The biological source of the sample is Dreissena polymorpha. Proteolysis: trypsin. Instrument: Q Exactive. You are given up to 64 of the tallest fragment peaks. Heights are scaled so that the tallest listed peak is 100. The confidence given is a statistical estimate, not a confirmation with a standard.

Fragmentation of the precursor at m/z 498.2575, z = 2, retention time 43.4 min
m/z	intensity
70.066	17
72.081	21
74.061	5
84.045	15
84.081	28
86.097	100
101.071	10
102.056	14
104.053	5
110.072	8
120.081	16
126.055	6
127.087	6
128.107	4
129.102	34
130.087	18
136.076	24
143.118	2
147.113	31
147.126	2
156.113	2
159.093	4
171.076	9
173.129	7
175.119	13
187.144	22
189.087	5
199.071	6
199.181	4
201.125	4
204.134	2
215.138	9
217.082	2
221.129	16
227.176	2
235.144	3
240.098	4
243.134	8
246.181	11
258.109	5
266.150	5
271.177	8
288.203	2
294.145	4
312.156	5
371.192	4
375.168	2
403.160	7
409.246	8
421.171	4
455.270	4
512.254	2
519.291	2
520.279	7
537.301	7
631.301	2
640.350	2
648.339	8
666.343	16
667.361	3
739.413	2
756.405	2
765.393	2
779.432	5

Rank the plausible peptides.
1. ESLEQYVK (near certain)

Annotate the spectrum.
72.081 (imm V), 84.045 (imm E-H2O), 84.081 (imm K-NH3), 86.097 (imm L/I), 101.071 (imm Q), 102.056 (a1), 129.102 (y1-H2O), 130.087 (y1-NH3), 136.076 (imm Y), 147.113 (y1), 173.129 (int(SL-CO)), 189.087 (a2), 199.071 (b2-H2O), 201.125 (int(SL)), 215.138 (int(LE-CO)), 217.082 (b2), 240.098 (int(EQ-H2O)), 243.134 (int(LE)), 246.181 (y2), 258.109 (int(EQ)), 312.156 (b3-H2O), 371.192 (int(LEQ)), 403.160 (int(EQY-H2O)), 409.246 (y3), 421.171 (int(EQY)), 519.291 (y4-H2O), 520.279 (y4-NH3), 537.301 (y4), 648.339 (y5-H2O), 666.343 (y5), 779.432 (y6)

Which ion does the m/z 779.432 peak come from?
For m/z 779.432, the assignment is y6: the last 6 residues (LEQYVK), charge 1+.